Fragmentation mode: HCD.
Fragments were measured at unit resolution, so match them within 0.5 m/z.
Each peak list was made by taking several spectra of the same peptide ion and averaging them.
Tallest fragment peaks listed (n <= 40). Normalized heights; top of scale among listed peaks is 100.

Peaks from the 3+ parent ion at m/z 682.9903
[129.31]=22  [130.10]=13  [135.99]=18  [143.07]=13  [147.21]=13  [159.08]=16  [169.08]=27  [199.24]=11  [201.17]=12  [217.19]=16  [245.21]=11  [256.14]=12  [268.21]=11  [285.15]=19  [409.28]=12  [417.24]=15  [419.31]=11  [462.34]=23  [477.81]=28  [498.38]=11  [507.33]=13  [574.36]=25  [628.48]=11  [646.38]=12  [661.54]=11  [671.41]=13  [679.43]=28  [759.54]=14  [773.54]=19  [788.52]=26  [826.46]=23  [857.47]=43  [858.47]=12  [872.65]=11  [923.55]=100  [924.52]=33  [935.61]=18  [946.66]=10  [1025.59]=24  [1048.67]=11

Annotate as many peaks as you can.
b2++ (143.07), y1 (147.21), imm W (159.08), b2 (285.15), y8++ (462.34), b8++ (477.81), y4 (507.33), b5 (574.36), b6 (671.41), y6 (679.43), y7 (826.46), b7 (857.47), b7 13C (858.47), y8 (923.55), y8 13C (924.52), b9 (1025.59)

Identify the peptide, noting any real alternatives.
{"FHGTMPWPAVPFGDLSC[Carbamidomethyl]K": "high, 99%"}

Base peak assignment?
At m/z 923.55 the ion is y8, which denotes the last 8 residues (PFGDLSCK), charge 1+.

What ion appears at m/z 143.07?
The m/z 143.07 peak is b2++, meaning the first 2 residues (FH), charge 2+.

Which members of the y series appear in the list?
y1, y4, y6, y7 and y8.

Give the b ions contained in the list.
b2, b5, b6, b7, b8 and b9.